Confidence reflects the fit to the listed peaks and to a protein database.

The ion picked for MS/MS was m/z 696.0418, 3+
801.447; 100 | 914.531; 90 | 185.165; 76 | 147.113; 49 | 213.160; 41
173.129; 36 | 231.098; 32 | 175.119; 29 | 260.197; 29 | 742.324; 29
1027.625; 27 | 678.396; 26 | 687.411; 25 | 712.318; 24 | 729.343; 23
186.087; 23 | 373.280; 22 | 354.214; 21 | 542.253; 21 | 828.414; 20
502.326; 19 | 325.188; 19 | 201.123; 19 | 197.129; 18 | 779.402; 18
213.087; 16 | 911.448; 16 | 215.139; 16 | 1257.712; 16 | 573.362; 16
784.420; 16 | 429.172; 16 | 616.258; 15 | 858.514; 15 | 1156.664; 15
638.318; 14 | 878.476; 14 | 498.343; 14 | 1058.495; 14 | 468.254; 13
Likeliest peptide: IVENSDAVTEILNNAELLK with an M+1 precursor (90%)
Modifications: none | Theoretical neutral mass: 2084.1001 Da | Explained intensity: 73% | Species: Homo sapiens | Precursor neutral mass: 2085.104 Da (M+1 peak) | Residues the ladder does not order: I1-V2, E3-A7
Assignments:
147.11 → y1
173.13 → VT-28 internal
185.17 → a2
186.09 → NA internal
201.12 → VT internal
213.09 → TE-18 internal
213.16 → b2
231.10 → TE internal
260.20 → y2
373.28 → y3
429.17 → NNAE internal
502.33 → y4
573.36 → y5
687.41 → y6
712.32 → b7-17
729.34 → b7
784.42 → y7-17
801.45 → y7
828.41 → b8
911.45 → b9-18
914.53 → y8
1027.63 → y9
1058.50 → b10
1156.66 → y10
1257.71 → y11

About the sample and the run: The sample was obtained from Homo sapiens. Experimental condition: material: cell line; strain: OVCAR5. The digesting enzyme was trypsin. Precursors were fragmented using HCD.